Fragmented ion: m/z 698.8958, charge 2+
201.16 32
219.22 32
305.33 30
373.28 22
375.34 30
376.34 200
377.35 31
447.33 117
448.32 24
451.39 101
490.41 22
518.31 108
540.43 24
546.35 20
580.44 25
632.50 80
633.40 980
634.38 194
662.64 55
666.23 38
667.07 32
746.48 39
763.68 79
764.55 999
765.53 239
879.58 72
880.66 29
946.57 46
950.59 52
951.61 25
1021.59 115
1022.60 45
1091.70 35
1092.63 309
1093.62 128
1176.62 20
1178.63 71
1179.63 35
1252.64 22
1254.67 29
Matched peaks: {"451.39": "y1 +K(+304.21)", "580.44": "y2 +E", "764.55": "y4 +PS", "879.58": "y5 +D", "950.59": "y6 +A", "1021.59": "y7 +A", "376.34": "b1 +(+304.21)-A", "447.33": "b2 +A", "518.31": "b3 +A", "633.40": "b4 +D", "946.57": "b7 +PSE", "746.48": "y4-H2O", "490.41": "a3", "377.35": "b1 iso1", "448.32": "b2 iso1", "634.38": "b4 iso1", "765.53": "y4 iso1", "880.66": "y5 iso1", "951.61": "y6 iso1", "1022.60": "y7 iso1"}
Shortlist: {"(+304.21)-AAADPSEK(+304.21)": "99%"}
Monoisotopic mass: 1395.7819 Da | Matched intensity: 76% | Bond coverage: 6 of 7 | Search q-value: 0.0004 | From protein: peptidylprolyl isomerase (Fkbp15, A0A8I6A7U0) | Location: 877-884 | Precursor neutral mass: 1395.777 Da | Stretches of unproven order: P5-S6

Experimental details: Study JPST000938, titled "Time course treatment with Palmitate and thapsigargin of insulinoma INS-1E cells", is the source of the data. The sample was obtained from Rattus rattus. Recorded for this sample: material: INS-1E insulinoma cells; strain: INS-1E. Digestion enzyme: trypsin. Peptides were fragmented with CID and the spectra were recorded on LTQ Orbitrap Velos. Fragments were measured at unit resolution, so match them within 0.5 m/z.